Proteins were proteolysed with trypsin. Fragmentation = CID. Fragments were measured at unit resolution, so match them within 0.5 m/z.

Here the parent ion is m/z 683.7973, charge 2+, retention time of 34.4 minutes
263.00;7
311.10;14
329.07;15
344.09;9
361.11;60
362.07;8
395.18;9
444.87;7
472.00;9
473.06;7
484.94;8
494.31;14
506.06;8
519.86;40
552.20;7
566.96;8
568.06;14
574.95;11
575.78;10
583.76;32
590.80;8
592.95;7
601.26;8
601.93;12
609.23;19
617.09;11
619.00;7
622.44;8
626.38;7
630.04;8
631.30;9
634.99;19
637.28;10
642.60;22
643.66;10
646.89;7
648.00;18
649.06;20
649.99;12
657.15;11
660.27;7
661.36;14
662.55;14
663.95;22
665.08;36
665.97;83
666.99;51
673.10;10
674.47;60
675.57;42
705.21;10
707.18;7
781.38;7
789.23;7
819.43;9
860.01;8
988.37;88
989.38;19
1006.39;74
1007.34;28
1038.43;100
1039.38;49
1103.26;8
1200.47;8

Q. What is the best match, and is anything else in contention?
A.
1. EAQPPHMSQPNM	near certain

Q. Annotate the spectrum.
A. 361.11 -> y3; 707.18 -> y6; 1038.43 -> y9; 519.86 -> y9 2+; 583.76 -> y10 2+; 329.07 -> b3; 660.27 -> b6; 1006.39 -> b9; 1103.26 -> b10; 552.20 -> b10 2+; 609.23 -> b11 2+; 344.09 -> y3-NH3; 311.10 -> b3-H2O; 506.06 -> b5-NH3; 988.37 -> b9-H2O; 1200.47 -> b11-NH3; 674.47 -> precursor-H2O 2+; 362.07 -> y3 M+1; 1007.34 -> b9 M+1; 1039.38 -> y9 M+1

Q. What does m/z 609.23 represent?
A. Assignment for m/z 609.23: b11 2+, i.e. the first 11 residues (EAQPPHMSQPN), charge 2+.